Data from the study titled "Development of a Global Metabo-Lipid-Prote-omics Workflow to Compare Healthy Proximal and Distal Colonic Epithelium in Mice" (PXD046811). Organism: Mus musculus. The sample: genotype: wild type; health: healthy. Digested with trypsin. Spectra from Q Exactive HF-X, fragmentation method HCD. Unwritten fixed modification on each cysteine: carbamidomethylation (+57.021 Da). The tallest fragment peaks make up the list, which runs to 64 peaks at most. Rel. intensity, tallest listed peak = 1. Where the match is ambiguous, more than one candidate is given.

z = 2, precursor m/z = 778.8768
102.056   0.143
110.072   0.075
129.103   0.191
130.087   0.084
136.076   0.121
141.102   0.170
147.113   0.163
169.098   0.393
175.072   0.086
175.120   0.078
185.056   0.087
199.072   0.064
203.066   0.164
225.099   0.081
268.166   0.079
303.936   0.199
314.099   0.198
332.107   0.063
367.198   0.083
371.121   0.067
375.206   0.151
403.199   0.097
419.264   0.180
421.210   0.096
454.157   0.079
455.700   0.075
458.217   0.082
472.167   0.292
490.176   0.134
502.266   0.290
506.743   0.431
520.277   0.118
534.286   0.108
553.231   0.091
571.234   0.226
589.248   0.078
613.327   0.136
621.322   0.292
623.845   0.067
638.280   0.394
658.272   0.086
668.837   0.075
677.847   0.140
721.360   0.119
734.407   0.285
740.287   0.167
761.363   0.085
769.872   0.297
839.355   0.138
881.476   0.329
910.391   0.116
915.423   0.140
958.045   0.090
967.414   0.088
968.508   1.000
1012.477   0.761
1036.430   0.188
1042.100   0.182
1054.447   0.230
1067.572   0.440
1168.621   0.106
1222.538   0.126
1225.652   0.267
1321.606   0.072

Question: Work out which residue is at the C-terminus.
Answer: Lysine (K).

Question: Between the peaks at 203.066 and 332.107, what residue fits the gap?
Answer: Peak-to-peak difference 129.041; matches glutamate (E), residue mass 129.043.

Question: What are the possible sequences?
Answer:
#1 DSEGTVSFLSDSGKK, probability 0.99

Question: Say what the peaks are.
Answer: 147.11 -> y1; 419.26 -> y4; 534.29 -> y5; 621.32 -> y6; 734.41 -> y7; 881.48 -> y8; 968.51 -> y9; 1067.57 -> y10; 1168.62 -> y11; 1225.65 -> y12; 613.33 -> y12 2+; 677.85 -> y13 2+; 721.36 -> y14 2+; 203.07 -> b2; 332.11 -> b3; 490.18 -> b5; 589.25 -> b6; 129.10 -> y1-H2O; 130.09 -> y1-NH3; 668.84 -> y13-H2O 2+; 185.06 -> b2-H2O; 314.10 -> b3-H2O; 371.12 -> b4-H2O; 472.17 -> b5-H2O; 571.23 -> b6-H2O; 658.27 -> b7-H2O; 175.07 -> a2; 769.87 -> precursor-H2O 2+; 102.06 -> imm. E

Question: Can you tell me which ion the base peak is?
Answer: Peak at m/z 968.508, assigned y9: the last 9 residues (SFLSDSGKK), charge 1+.

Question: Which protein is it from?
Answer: cGMP-specific 3',5'-cyclic phosphodiesterase (Pde5a, Q8CG03), residues 107 to 121.

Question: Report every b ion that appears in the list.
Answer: b2, b3, b5 and b6.

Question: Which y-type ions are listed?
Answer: y1, y4, y5, y6, y7, y8, y9, y10, y11, y12, y13 and y14.